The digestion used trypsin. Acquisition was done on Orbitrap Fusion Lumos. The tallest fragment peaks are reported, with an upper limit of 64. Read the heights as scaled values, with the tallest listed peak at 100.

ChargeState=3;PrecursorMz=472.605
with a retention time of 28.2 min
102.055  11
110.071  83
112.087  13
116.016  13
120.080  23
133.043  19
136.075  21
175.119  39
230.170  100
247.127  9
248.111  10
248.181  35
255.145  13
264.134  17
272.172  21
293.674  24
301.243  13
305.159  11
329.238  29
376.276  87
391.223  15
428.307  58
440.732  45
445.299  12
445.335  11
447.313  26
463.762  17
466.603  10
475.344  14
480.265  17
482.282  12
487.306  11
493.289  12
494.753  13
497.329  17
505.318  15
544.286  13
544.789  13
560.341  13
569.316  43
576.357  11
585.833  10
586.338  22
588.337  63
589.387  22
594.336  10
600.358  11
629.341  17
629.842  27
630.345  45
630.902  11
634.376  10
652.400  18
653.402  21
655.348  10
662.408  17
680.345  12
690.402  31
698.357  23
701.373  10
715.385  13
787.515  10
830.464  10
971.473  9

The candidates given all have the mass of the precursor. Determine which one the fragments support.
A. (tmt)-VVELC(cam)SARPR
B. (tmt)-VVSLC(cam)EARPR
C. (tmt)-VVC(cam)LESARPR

Which one? C, (tmt)-VVC(cam)LESARPR.

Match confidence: 99%
Peak assignments: 175.119 y1 +R | 272.172 y2 +P | 586.338 y5 +SAR | 293.674 y5++ | 715.385 y6 +E | 494.753 y8++ +C(cam)L | 544.286 y9++ +V | 329.238 b1 +(tmt)-V | 428.307 b2 +V | 588.337 b3 +C(cam) | 830.464 b5 +LE | 255.145 y2-NH3 | 482.282 y4-NH3 | 569.316 y5-NH3 | 698.357 y6-NH3 | 971.473 y8-NH3 | 301.243 a1 | 560.341 a3 | 466.603 p-H2O+++ | 102.055 Imm-E | 112.087 Imm-R-NH3 | 133.043 Imm-C(cam) | 230.170 tag ion | 544.789 y9++ isotope